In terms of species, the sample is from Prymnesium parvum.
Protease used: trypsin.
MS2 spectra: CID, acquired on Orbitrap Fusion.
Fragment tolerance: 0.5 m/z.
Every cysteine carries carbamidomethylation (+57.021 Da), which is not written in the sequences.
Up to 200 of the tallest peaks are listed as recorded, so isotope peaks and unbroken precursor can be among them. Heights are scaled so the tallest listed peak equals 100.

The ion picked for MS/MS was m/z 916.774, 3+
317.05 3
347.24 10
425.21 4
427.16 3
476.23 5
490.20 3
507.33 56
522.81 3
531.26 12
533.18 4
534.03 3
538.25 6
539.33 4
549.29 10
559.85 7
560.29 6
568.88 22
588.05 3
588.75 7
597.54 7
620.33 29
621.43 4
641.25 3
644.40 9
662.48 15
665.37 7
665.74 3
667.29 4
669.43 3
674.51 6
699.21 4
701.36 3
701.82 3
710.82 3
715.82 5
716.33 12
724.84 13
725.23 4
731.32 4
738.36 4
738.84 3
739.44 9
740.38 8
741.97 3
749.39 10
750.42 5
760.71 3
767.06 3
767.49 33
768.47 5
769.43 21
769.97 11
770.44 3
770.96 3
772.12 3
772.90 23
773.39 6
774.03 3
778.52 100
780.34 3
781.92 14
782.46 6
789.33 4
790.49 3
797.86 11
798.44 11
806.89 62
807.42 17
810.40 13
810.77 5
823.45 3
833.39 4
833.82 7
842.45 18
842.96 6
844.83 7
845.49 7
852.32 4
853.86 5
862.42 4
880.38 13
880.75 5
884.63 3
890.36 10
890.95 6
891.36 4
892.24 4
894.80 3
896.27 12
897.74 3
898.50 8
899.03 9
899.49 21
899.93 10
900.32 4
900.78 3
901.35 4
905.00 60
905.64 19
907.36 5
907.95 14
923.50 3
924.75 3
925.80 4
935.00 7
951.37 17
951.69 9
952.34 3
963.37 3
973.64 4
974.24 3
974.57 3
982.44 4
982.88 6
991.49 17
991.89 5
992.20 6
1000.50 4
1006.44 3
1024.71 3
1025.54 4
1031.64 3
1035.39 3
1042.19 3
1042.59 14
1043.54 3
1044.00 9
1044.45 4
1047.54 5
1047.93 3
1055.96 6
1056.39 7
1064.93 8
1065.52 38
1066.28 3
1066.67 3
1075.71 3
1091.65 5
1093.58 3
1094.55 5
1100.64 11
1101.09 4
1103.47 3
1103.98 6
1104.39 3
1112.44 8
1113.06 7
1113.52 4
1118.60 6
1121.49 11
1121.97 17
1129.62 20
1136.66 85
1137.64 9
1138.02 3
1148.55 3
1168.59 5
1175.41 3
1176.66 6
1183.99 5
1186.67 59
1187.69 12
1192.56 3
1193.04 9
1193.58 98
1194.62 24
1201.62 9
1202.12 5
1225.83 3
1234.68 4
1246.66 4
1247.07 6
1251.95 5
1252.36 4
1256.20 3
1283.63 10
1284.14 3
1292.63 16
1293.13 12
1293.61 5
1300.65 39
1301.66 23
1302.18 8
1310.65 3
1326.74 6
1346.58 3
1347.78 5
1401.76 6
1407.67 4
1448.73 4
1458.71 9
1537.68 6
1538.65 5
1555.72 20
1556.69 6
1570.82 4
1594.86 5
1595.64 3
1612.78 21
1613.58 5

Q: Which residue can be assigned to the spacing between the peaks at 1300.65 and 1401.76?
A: The residue mass of threonine (T) is 101.05, which matches the gap of 101.11.

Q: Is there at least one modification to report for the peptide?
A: Negative.

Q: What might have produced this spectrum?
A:
  HTGPGVLSMANAGPGTNGSQFFLCTVK, probability 0.99

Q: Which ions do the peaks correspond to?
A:
y_3	347.24
y_4	507.33
b_6-H2O	531.26
b_6	549.29
b_12++	568.88
y_5	620.33
y_5 iso1	621.43
b_7-H2O	644.40
b_7	662.48
b_16-NH3++ or b_16-H2O++	716.33
b_16++	724.84
b_8	749.39
y_6	767.49
y_6 iso1	768.47
y_14-H2O++	769.43
b_17-H2O++	772.90
y_14++	778.52
b_17++	781.92
y_15-H2O++	797.86
y_15++	806.89
b_18++	810.40
y_16++	842.45
b_9	880.38
y_17++	899.49
b_10	951.37
b_21++ or y_19-H2O++	991.49
y_8	1042.59
y_8 iso1	1043.54
y_20++	1044.00
b_11-H2O	1047.54
b_22++	1064.93
b_11	1065.52
y_21++	1100.64
b_12-H2O	1118.60
b_23++	1121.97
y_9	1129.62
b_12	1136.66
b_12 iso1	1137.64
y_10	1186.67
y_10 iso1	1187.69
b_24-NH3++ or b_24-H2O++	1193.04
b_13	1193.58
b_13 iso1	1194.62
b_24++	1201.62
y_11-NH3	1283.63
b_26-H2O++	1292.63
y_11	1300.65
y_12	1401.76
b_16	1448.73
y_13	1458.71
y_14	1555.72
y_14 iso1	1556.69
y_15	1612.78
y_15 iso1	1613.58

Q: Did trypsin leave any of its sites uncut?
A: None.

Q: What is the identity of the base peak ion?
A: The signal at m/z 778.52 corresponds to y_14++, namely the last 14 residues (PGTNGSQFFLCTVK), charge 2+.

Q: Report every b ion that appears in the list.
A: b6, b7, b8, b9, b10, b11, b12, b13, b16, b17, b18, b22, b23 and b24.